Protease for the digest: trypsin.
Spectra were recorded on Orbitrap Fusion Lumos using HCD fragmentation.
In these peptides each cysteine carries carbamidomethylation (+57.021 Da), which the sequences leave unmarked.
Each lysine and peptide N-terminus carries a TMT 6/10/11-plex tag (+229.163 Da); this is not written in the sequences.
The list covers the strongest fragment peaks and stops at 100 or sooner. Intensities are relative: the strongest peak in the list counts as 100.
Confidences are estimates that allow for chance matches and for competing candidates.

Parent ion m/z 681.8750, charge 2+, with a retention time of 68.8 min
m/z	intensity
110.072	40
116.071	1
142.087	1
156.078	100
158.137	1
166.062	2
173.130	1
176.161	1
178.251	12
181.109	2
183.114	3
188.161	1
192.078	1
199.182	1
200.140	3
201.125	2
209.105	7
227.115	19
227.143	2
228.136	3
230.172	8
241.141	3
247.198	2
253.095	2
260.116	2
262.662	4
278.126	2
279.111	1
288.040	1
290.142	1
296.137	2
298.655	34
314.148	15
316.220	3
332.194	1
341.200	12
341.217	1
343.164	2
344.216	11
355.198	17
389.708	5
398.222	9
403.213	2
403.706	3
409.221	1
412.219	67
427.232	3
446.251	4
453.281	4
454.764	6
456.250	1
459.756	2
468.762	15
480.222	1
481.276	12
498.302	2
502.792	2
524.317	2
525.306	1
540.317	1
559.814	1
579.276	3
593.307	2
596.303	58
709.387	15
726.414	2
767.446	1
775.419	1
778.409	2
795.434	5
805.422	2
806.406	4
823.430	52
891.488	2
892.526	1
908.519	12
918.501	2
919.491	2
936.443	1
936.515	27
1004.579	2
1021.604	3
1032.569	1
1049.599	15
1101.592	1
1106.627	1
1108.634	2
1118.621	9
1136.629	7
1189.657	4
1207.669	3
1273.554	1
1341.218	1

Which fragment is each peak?
156.078 y_1 | 227.115 y_2 | 314.148 y_3 | 427.232 y_4 | 540.317 y_5 | 767.446 y_7 | 344.216 b_1 | 481.276 b_2 | 596.303 b_3 | 709.387 b_4 | 823.430 b_5 | 412.219 b_5(2+) | 936.515 b_6 | 468.762 b_6(2+) | 1049.599 b_7 | 525.306 b_7(2+) | 1136.629 b_8 | 1207.669 b_9 | 209.105 y_2-H2O | 296.137 y_3-H2O | 409.221 y_4-H2O | 579.276 b_3-NH3 | 805.422 b_5-H2O | 806.406 b_5-NH3 | 403.213 b_5-H2O(2+) | 403.706 b_5-NH3(2+) | 918.501 b_6-H2O | 919.491 b_6-NH3 | 459.756 b_6-H2O(2+) | 1032.569 b_7-NH3 | 1118.621 b_8-H2O | 559.814 b_8-H2O(2+) | 1189.657 b_9-H2O | 316.220 a_1 | 453.281 a_2 | 795.434 a_5 | 908.519 a_6 | 1021.604 a_7 | 1108.634 a_8 | 173.130 int LS-CO | 183.114 int LS-H2O | 200.140 int IN-CO | 201.125 int LS | 228.136 int IN | 253.095 int HD | 343.164 int DIN | 456.250 int DINL | 480.222 int HDIN | 110.072 imm(H) | 230.172 whole tag

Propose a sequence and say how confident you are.
- NHDINLLSAH [99%]

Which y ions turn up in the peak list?
y1, y2, y3, y4, y5 and y7.

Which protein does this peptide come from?
Metal dependent phosphohydrolase (Dhaf_3336, B8G2K4), residues 204 to 213.

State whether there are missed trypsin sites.
There are none.

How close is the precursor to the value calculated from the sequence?
m/z (calc) = 681.8700; error = +7.3 ppm.